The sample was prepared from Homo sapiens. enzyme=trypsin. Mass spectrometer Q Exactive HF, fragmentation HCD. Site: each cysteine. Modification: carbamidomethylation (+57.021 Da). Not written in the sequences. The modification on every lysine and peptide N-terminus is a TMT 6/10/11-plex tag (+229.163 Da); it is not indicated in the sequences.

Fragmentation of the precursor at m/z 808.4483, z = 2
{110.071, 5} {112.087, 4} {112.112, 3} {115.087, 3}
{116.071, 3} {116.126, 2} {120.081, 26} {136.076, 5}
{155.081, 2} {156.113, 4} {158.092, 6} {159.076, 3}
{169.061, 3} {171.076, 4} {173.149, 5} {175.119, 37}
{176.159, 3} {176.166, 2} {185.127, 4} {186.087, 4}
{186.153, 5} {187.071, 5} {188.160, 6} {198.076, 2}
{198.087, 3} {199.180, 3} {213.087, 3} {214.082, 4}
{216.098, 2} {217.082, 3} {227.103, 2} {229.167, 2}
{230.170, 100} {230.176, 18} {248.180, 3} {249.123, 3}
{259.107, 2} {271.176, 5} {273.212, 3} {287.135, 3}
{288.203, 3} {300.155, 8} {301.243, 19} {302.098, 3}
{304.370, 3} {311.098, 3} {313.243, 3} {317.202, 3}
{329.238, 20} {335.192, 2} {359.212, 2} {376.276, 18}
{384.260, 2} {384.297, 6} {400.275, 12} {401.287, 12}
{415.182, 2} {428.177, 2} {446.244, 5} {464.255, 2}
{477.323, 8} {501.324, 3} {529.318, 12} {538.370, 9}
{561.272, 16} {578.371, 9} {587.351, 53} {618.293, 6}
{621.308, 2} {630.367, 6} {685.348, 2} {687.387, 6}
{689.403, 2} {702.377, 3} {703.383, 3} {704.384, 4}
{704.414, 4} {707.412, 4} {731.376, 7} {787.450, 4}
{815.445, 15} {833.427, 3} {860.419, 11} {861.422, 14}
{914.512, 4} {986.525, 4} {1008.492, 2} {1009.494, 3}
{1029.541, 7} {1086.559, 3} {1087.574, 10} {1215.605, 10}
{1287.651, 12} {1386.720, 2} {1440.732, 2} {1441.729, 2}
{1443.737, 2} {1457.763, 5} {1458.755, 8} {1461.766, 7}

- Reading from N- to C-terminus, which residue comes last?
  That is arginine (R).

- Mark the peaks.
  y1 175.119, y2 288.203, y3 401.287, y5 587.351, y6 702.377, y9 986.525, y10 1087.574, y12 1287.651, b1 329.238, b2 400.275, b3 529.318, b4 630.367, b5 687.387, b6 815.445, b7 914.512, b8 1029.541, b9 1086.559, b10 1215.605, y1-NH3 158.092, y2-NH3 271.176, y3-NH3 384.260, y6-NH3 685.348, a1 301.243, a3 501.324, a6 787.450, int. TGQ 287.135, int. GEL 300.155, int. DGE 302.098, int. DGEL 415.182, immonium R-NH3 112.087, tag ion 230.170

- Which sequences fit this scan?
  {"VAETGQVDGELIR": "99%"}

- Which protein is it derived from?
  Microtubule cross-linking factor 1 (MTCL1, Q9Y4B5), residues 407 to 419.